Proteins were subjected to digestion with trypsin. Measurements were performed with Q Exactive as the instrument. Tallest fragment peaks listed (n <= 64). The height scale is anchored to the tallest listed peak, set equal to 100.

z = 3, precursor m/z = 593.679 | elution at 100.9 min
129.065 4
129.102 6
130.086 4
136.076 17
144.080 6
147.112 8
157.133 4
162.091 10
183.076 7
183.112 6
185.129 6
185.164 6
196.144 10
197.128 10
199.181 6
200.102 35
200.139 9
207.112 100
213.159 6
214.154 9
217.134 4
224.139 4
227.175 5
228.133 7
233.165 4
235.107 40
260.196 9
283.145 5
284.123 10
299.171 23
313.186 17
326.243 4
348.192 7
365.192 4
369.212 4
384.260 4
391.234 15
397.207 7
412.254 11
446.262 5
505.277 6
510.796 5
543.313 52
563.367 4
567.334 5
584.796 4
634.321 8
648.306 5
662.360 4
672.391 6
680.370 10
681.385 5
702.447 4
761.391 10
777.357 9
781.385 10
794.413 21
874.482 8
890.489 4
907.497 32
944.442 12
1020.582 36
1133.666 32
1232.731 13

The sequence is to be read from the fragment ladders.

Precursor m/z = 593.679, charge = 3+, neutral mass = 1778.015 Da.

y series, read from the C-terminus, starting from water plus a proton (19.018):
y1 147.112: +128.094 = K
y2 260.196: +113.084 = L/I
y(n) 446.262: +186.066 = a gap that could be W, or A + D, or E + G
y(n) 543.313: +97.051 = P
y(n) 680.370: +137.057 = H
y(n) 794.413: +114.043 = N
y(n) 907.497: +113.084 = L/I
y(n) 1020.582: +113.085 = L/I
y(n) 1133.666: +113.084 = L/I
y(n) 1232.731: +99.065 = V
Delta mass, final y ion to intact peptide (MH+): 546.29 = an unread stretch

b series, reading in from the N-terminus, initial value a proton (1.007):
b2 235.107: +234.100 = a gap that could be A + Y, or F + S, or H + P
b3 348.192: +113.085 = L/I

Across the two ladders, b 348.192 to the complement of y 1232.731: 199.11 = a gap that could be A + Q

The steps fix [234.100 Da]L[199.11 Da]VLLLNHP[186.066 Da]LK, where a mass stands for residues that they leave open. Leu and Ile weigh the same, so both are written L.

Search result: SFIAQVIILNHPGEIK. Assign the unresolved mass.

SF weighs 234.100, for the gap of 234.100.
AQ weighs 199.096, for the gap of 199.11.
GE weighs 186.064, for the gap of 186.066.
Its calculated mass is 1778.009 Da, and the precursor gives 1778.015.

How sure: confident, 99%
Assigned peaks:
y1 147.112
y2 260.196
y4 446.262
y5 543.313
y6 680.370
y7 794.413
y8 907.497
y9 1020.582
y9++ 510.796
y10 1133.666
y10++ 567.334
y11 1232.731
b2 235.107
b3 348.192
y1-H2O 129.102
y1-NH3 130.086
y6-H2O 662.360
y12-NH3++ 672.391
a2 207.112
internal IA-CO 157.133
internal IA 185.129
internal VI-CO 185.164
internal II-CO 199.181
internal AQ 200.102
internal QV-CO 200.139
internal VI 213.159
internal II 227.175
internal QV 228.133
internal PGE 284.123
internal AQV 299.171
internal IAQ 313.186
internal VII 326.243
internal LNH 365.192
internal PGEI 397.207
internal IAQV 412.254